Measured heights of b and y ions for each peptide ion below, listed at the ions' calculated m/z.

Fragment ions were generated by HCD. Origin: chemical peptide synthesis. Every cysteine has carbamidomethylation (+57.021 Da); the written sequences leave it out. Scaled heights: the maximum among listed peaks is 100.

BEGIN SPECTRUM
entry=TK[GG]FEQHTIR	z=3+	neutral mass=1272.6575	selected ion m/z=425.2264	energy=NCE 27
MZ,norm. int.,annotation
175.119,10,y_1
263.658,8,y_4^2+
288.203,6,y_2
327.688,7,y_5^2+
344.193,7,b_2
389.251,31,y_3
392.209,8,y_6^2+
443.214,1,b_6^2+
465.743,100,y_7^2+
491.261,3,b_3
493.738,2,b_7^2+
526.310,21,y_4
550.280,2,b_8^2+
586.812,16,y_8^2+
620.304,4,b_4
654.368,13,y_5
748.362,3,b_5
783.411,9,y_6
930.479,11,y_7
END SPECTRUM

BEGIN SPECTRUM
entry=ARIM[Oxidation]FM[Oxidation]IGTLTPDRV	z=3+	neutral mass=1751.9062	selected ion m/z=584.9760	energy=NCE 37
MZ,norm. int.,annotation
118.086,3,y_1
228.146,4,b_2
243.637,19,y_4^2+
244.636,7,b_4^2+
274.187,40,y_2
294.161,2,y_5^2+
318.170,13,b_5^2+
341.230,5,b_3
389.214,7,y_3
391.688,26,b_6^2+
448.230,1,b_7^2+
486.267,100,y_4
488.265,40,b_4
527.265,3,b_9^2+
587.315,62,y_5
635.333,66,b_5
700.399,26,y_6
782.369,37,b_6
801.446,25,y_7
858.468,36,y_8
895.453,7,b_7
952.474,5,b_8
971.552,13,y_9
1053.522,5,b_9
END SPECTRUM

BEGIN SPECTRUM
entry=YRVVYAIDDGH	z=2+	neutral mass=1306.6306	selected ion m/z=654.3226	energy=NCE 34
MZ,norm. int.,annotation
156.077,100,y_1
213.098,42,y_2
320.172,8,b_2
328.125,21,y_3
376.708,2,b_6^2+
419.240,3,b_3
433.250,2,b_7^2+
443.152,16,y_4
518.309,7,b_4
556.236,5,y_5
627.273,5,y_6
681.372,9,b_5
752.409,21,b_6
790.337,5,y_7
865.493,8,b_7
889.405,2,y_8
980.520,24,b_8
988.473,2,y_9
1095.547,40,b_9
1152.568,35,b_10
END SPECTRUM

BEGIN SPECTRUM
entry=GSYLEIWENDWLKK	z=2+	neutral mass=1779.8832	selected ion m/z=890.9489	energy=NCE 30
MZ,norm. int.,annotation
147.113,23,y_1
275.208,34,y_2
308.124,71,b_3
421.208,29,b_4
550.251,41,b_5
574.371,21,y_4
663.335,11,b_6
737.390,18,y_11^2+
803.441,20,y_6
932.484,35,y_7
1118.563,100,y_8
1231.647,54,y_9
1360.690,48,y_10
1473.774,17,y_11
END SPECTRUM

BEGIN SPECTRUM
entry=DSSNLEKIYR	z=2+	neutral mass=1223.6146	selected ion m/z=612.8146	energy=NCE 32
MZ,norm. int.,annotation
175.119,29,y_1
203.066,25,b_2
290.098,2,b_3
338.182,38,y_2
404.141,15,b_4
411.248,7,y_6^2+
451.266,45,y_3
468.269,16,y_7^2+
511.785,40,y_8^2+
517.225,14,b_5
555.301,34,y_9^2+
579.361,59,y_4
646.268,3,b_6
708.404,100,y_5
821.488,52,y_6
887.447,3,b_8
935.531,33,y_7
1022.563,25,y_8
1050.510,2,b_9
END SPECTRUM